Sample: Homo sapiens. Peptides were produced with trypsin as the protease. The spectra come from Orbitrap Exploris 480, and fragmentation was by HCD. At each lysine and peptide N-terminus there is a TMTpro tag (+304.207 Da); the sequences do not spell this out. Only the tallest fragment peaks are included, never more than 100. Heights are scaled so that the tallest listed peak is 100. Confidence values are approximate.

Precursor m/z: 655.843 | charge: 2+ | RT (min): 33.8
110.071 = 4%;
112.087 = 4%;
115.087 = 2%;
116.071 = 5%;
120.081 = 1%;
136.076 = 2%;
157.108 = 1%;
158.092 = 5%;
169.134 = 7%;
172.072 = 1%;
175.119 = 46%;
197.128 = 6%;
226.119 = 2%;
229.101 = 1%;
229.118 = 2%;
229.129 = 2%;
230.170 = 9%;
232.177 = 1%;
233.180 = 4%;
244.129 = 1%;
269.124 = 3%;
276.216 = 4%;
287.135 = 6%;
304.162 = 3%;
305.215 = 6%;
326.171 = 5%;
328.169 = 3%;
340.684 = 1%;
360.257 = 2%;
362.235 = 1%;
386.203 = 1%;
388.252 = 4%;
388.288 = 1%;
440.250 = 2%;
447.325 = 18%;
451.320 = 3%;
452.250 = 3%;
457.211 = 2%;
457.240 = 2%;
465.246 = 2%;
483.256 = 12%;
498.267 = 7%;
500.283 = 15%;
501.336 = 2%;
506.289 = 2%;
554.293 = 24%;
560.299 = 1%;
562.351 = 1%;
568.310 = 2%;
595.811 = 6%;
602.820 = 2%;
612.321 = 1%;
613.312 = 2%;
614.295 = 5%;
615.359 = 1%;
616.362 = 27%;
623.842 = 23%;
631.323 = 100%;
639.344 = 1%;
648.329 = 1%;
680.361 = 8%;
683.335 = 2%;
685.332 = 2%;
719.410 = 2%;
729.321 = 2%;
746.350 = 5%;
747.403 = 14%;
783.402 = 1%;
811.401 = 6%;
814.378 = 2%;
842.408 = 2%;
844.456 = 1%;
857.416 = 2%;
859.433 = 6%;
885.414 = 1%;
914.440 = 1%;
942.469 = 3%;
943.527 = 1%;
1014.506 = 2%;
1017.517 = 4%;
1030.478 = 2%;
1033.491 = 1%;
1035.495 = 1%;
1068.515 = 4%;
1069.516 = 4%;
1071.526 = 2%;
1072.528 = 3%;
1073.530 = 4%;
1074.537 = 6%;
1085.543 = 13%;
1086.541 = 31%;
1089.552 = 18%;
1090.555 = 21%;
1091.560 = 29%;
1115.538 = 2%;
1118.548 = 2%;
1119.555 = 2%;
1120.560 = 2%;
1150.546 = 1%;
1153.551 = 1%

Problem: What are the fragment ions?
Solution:
* 175.119 = y1
* 304.162 = y2
* 500.283 = y4
* 631.323 = y5
* 746.350 = y6
* 859.433 = y7
* 452.250 = b1
* 680.361 = b3
* 811.401 = b4
* 157.108 = y1-H2O
* 158.092 = y1-NH3
* 287.135 = y2-NH3
* 386.203 = y3-NH3
* 483.256 = y4-NH3
* 613.312 = y5-H2O
* 614.295 = y5-NH3
* 729.321 = y6-NH3
* 842.408 = y7-NH3
* 501.336 = b2-CH4SO
* 616.362 = b3-CH4SO
* 747.403 = b4-CH4SO
* 844.456 = b5-CH4SO
* 943.527 = b6-CH4SO
* 1118.548 = b7-H2O
* 783.402 = a4
* 623.842 = precursor-CH4SO(2+)
* 326.171 = int. PVE
* 328.169 = int. MPV
* 457.211 = int. IDMP
* 112.087 = immonium R-NH3
* 305.215 = intact tag
* 1119.555 = b7-H2O+i
* 1120.560 = b7-H2O+2i

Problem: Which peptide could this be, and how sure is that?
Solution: M(ox)IDMPVER
Posterior probability: 99%

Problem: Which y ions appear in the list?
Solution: y1, y2, y4, y5, y6 and y7.